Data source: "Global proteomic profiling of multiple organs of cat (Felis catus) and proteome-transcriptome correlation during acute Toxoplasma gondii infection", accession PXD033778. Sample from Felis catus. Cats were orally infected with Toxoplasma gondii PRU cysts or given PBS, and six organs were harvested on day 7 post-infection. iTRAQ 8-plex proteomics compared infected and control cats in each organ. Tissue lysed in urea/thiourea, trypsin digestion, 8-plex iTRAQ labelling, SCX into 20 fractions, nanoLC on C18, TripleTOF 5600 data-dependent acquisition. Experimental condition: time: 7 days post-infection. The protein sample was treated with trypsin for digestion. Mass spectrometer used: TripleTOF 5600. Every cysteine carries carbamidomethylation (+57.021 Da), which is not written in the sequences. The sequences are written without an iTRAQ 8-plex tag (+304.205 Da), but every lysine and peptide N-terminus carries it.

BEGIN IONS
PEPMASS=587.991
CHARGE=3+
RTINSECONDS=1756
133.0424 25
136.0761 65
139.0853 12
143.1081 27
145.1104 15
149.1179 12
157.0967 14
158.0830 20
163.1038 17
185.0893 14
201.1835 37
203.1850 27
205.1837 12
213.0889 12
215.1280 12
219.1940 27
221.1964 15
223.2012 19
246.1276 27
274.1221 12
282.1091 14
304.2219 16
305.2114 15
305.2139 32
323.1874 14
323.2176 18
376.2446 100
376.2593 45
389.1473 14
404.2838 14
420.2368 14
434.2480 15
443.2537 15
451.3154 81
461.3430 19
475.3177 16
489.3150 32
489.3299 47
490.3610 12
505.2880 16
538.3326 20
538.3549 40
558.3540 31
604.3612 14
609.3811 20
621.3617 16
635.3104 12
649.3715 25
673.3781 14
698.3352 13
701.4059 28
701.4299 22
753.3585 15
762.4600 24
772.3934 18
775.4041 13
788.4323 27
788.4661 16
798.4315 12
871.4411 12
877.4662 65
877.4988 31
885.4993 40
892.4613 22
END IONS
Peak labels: 451.32 -> y1 +K; 538.35 -> y2 +S; 701.41 -> y3 +Y; 788.43 -> y4 +S; 885.50 -> y5 +P; 443.25 -> y5++; 376.24 -> b1 +A; 489.33 -> b2 +I; 649.37 -> b3 +C; 762.46 -> b4 +I; 877.47 -> b5 +D; 434.25 -> y5-H2O++; 461.34 -> a2; 621.36 -> a3; 389.15 -> int(CID); 133.04 -> imm(C(cam)); 136.08 -> imm(Y); 305.21 -> cleaved tag
Top candidate: AICIDPSYSK (99%)
Mods: only the fixed ones
Elemental formula: C64[13C]14H128N18[15N]2O23S
Calculated monoisotopic mass: 1760.9592 Da
Share of listed intensity explained: 43%
Source protein: Small glutamine-rich tetratricopeptide repeat-containing protein alpha (SGTA, M3WN94)
Position in protein: 172-181
Organism: Felis catus
Residues the ladder does not order: none